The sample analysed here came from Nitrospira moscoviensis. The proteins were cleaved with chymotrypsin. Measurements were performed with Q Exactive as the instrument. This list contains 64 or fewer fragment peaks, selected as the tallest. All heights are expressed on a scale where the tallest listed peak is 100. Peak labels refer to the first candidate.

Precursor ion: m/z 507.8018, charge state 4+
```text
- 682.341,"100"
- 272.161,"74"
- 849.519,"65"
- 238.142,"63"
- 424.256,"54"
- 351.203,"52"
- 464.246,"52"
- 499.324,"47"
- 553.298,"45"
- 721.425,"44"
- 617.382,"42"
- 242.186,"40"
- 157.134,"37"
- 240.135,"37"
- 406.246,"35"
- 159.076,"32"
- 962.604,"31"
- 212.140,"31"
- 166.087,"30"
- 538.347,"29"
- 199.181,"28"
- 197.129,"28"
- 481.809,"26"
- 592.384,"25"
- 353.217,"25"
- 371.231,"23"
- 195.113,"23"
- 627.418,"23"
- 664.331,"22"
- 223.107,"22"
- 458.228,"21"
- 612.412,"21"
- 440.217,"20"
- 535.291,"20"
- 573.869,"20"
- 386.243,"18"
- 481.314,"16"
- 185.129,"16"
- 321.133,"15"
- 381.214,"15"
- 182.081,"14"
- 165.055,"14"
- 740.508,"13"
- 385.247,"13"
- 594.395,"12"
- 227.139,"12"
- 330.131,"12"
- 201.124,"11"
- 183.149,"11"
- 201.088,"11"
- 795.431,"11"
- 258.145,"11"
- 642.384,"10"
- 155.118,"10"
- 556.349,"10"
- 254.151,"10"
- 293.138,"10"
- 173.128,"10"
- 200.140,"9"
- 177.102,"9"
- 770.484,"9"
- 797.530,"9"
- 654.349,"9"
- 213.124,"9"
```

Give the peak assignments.
m/z 166.087: y1 +F
m/z 223.107: y2 +G
m/z 351.203: y3 +K
m/z 592.384: y5 +KI
m/z 721.425: y6 +E
m/z 849.519: y7 +K
m/z 962.604: y8 +I
m/z 481.809: y8++
m/z 538.347: y9++ +I
m/z 573.869: y10++ +A
m/z 617.382: y11++ +S
m/z 353.217: b3 +(-17.03)-QIK
m/z 424.256: b4 +A
m/z 553.298: b5 +E
m/z 682.341: b6 +E
m/z 795.431: b7 +I
m/z 406.246: b4-H2O
m/z 535.291: b5-H2O
m/z 664.331: b6-H2O
m/z 197.129: a2
m/z 654.349: a6
m/z 157.134: internal-AI-CO
m/z 159.076: internal-SA
m/z 173.128: internal-IS-CO
m/z 185.129: internal-AI
m/z 200.140: internal-KA
m/z 201.088: internal-AE
m/z 201.124: internal-IS
m/z 240.135: internal-KE-H2O
m/z 242.186: internal-IK
m/z 254.151: internal-ISA-H2O
m/z 258.145: internal-KE
m/z 272.161: internal-ISA
m/z 330.131: internal-AEE
m/z 371.231: internal-IKE
m/z 385.247: internal-ISAI
m/z 386.243: internal-KEK
m/z 458.228: internal-KAEE
m/z 499.324: internal-IKEK

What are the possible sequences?
* (-17.03)-QIKAEEISAIIKEKIKGF (prob. 99%)

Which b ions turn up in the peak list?
b3, b4, b5, b6 and b7.

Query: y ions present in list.
y1, y2, y3, y5, y6, y7, y8, y9, y10 and y11.

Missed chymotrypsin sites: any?
No site was missed.

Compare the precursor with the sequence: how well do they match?
Error in ppm: +5.6 (calculated m/z 507.7989).